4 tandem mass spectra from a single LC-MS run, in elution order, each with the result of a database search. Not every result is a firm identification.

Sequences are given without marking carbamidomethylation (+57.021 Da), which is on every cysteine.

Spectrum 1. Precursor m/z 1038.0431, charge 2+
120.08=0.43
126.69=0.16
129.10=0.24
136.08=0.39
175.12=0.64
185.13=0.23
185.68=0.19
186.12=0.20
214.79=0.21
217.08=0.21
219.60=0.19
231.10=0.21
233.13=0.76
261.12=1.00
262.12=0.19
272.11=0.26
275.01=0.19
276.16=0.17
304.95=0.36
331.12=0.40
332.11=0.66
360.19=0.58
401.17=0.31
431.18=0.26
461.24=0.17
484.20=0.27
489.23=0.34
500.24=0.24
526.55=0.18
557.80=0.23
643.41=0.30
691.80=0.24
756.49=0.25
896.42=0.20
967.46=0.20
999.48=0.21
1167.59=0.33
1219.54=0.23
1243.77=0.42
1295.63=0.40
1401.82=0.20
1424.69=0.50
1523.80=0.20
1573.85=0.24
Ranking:
1. TN[Deamidated]DVAGDGTTTATILAQALIK: 85%
2. another sequence or form: 15%
Ion assignments:
120.08=0.43 <n/a>
126.69=0.16 <n/a>
129.10=0.24 <y1-H2O>
136.08=0.39 <n/a>
175.12=0.64 <n/a>
185.13=0.23 <n/a>
185.68=0.19 <n/a>
186.12=0.20 <n/a>
214.79=0.21 <n/a>
217.08=0.21 <b2>
219.60=0.19 <n/a>
231.10=0.21 <n/a>
233.13=0.76 <n/a>
261.12=1.00 <n/a>
262.12=0.19 <n/a>
272.11=0.26 <n/a>
275.01=0.19 <n/a>
276.16=0.17 <n/a>
304.95=0.36 <n/a>
331.12=0.40 <n/a>
332.11=0.66 <b3>
360.19=0.58 <n/a>
401.17=0.31 <n/a>
431.18=0.26 <b4>
461.24=0.17 <n/a>
484.20=0.27 <b5-H2O>
489.23=0.34 <n/a>
500.24=0.24 <n/a>
526.55=0.18 <n/a>
557.80=0.23 <n/a>
643.41=0.30 <y6>
691.80=0.24 <n/a>
756.49=0.25 <y7>
896.42=0.20 <n/a>
967.46=0.20 <n/a>
999.48=0.21 <n/a>
1167.59=0.33 <n/a>
1219.54=0.23 <n/a>
1243.77=0.42 <y12>
1295.63=0.40 <n/a>
1401.82=0.20 <y14>
1424.69=0.50 <n/a>
1523.80=0.20 <n/a>
1573.85=0.24 <n/a>

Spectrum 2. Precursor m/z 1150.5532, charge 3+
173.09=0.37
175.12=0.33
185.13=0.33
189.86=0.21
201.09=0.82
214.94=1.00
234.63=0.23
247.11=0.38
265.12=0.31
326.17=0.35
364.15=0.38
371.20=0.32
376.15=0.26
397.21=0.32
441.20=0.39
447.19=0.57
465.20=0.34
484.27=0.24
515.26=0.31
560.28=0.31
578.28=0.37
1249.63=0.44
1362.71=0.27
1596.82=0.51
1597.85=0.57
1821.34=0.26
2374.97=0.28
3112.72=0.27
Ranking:
1. AEYTLPDLDWDYGALEPHISGQINELHHSK isolated at M+1: 90%
Ion assignments:
173.09=0.37 <a2>
175.12=0.33 <n/a>
185.13=0.33 <int. AL>
189.86=0.21 <n/a>
201.09=0.82 <b2>
214.94=1.00 <n/a>
234.63=0.23 <n/a>
247.11=0.38 <n/a>
265.12=0.31 <n/a>
326.17=0.35 <int. LPD>
364.15=0.38 <b3>
371.20=0.32 <y3>
376.15=0.26 <n/a>
397.21=0.32 <n/a>
441.20=0.39 <int. PDLD>
447.19=0.57 <b4-H2O>
465.20=0.34 <b4>
484.27=0.24 <n/a>
515.26=0.31 <n/a>
560.28=0.31 <n/a>
578.28=0.37 <b5>
1249.63=0.44 <y11>
1362.71=0.27 <y12>
1596.82=0.51 <y14>
1597.85=0.57 <n/a>
1821.34=0.26 <n/a>
2374.97=0.28 <n/a>
3112.72=0.27 <n/a>

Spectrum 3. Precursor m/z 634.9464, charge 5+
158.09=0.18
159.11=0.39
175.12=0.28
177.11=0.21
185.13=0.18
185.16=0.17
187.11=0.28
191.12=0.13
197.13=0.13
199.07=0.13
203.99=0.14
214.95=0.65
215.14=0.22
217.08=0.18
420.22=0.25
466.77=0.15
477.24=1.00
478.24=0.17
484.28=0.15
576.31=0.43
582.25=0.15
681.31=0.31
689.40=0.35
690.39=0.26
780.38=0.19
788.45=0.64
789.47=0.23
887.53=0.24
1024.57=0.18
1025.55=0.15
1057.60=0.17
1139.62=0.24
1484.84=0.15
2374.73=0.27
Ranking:
1. TRKPFQSVIADTGISVSEIDHVVLVGGSTR isolated at M+2: 90%
Ion assignments:
158.09=0.18 <y1-NH3>
159.11=0.39 <int. SV-CO>
175.12=0.28 <y1>
177.11=0.21 <n/a>
185.13=0.18 <int. IA>
185.16=0.17 <n/a>
187.11=0.28 <int. SV>
191.12=0.13 <n/a>
197.13=0.13 <n/a>
199.07=0.13 <int. DT-H2O>
203.99=0.14 <n/a>
214.95=0.65 <n/a>
215.14=0.22 <n/a>
217.08=0.18 <int. DT>
420.22=0.25 <y4>
466.77=0.15 <n/a>
477.24=1.00 <y5>
478.24=0.17 <n/a>
484.28=0.15 <n/a>
576.31=0.43 <y6>
582.25=0.15 <n/a>
681.31=0.31 <n/a>
689.40=0.35 <y7>
690.39=0.26 <n/a>
780.38=0.19 <n/a>
788.45=0.64 <y8>
789.47=0.23 <n/a>
887.53=0.24 <y9>
1024.57=0.18 <n/a>
1025.55=0.15 <n/a>
1057.60=0.17 <b9>
1139.62=0.24 <y11>
1484.84=0.15 <n/a>
2374.73=0.27 <n/a>

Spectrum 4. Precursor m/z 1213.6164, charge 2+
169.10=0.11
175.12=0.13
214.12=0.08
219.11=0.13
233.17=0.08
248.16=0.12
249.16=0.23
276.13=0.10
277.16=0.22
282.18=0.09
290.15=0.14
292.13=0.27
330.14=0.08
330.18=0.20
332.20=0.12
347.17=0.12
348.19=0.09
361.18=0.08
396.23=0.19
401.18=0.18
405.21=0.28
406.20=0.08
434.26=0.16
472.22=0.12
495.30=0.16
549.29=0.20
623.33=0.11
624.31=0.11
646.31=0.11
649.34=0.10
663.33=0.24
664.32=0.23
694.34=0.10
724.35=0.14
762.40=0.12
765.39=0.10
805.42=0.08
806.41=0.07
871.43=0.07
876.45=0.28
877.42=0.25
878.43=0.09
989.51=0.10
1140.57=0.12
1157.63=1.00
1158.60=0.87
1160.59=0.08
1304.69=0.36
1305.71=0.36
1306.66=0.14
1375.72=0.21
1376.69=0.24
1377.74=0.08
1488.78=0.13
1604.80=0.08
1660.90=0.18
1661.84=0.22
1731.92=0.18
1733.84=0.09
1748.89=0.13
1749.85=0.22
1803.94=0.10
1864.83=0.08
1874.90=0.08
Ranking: unknown

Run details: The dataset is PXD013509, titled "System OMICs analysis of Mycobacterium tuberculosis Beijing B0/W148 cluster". organism=Mycobacterium tuberculosis. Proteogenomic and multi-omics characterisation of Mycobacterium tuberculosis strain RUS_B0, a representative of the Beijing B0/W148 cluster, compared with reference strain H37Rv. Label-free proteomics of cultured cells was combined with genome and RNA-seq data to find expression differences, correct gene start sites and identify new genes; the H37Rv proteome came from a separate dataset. Sample conditions: material: cells; medium: Middlebrook 7H9 with OADC; extract: whole-cell lysate, in-gel trypsin digest. Proteolysis: trypsin. Data were collected on Q Exactive.